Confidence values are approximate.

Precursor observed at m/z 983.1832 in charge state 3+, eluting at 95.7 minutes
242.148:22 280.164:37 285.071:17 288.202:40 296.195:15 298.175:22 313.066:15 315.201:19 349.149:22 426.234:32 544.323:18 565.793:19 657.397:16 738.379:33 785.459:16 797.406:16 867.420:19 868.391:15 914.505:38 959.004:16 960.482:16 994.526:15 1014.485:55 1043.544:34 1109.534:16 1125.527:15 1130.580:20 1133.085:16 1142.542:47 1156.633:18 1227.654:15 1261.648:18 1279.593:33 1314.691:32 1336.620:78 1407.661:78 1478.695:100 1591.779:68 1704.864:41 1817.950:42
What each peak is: y2 at 288.20, y6 at 738.38, y7 at 867.42, y8 at 1014.49, y9 at 1142.54, y10 at 1279.59, y11 at 1336.62, y12 at 1407.66, y13 at 1478.70, y14 at 1591.78, y15 at 1704.86, y16 at 1817.95, y17++ at 959.00, y18++ at 994.53, y20++ at 1133.09, y23++ at 1261.65, b3 at 298.18, b4 at 426.23, b8 at 797.41, b9 at 960.48, b11 at 1130.58, y9-NH3 at 1125.53, b3-H2O at 280.16, int LQ at 242.15, int NYA at 349.15
Possible sequences:
  PSLQSGINYAVLLLAAGHQFESSFELR (prob. 0.99)
Mods: none | Chemical formula: C134H207N35O40 | Calculated mass: 2946.5240 Da | Matched intensity: 75% | Bonds covered: 18 of 26 | Protein's organism: Canis lupus | Observed mass: 2946.528 Da | Peptide ends: one end was not made by the enzyme

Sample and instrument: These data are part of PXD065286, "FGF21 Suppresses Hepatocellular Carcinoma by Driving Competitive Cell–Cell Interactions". The sample was obtained from Canis lupus familiaris. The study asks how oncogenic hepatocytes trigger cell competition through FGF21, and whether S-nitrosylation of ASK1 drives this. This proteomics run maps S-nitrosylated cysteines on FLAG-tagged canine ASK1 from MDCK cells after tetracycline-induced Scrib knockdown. MDCK cells with Tet-induced Scrib shRNA, biotin-switch assay, S-nitrosylated cysteines labelled with iodoTMT, anti-FLAG immunoprecipitation of ASK1, tryptic digestion, LC-MS/MS on Q Exactive. Enzymatic digestion was performed using trypsin. Instrument of acquisition: Q Exactive.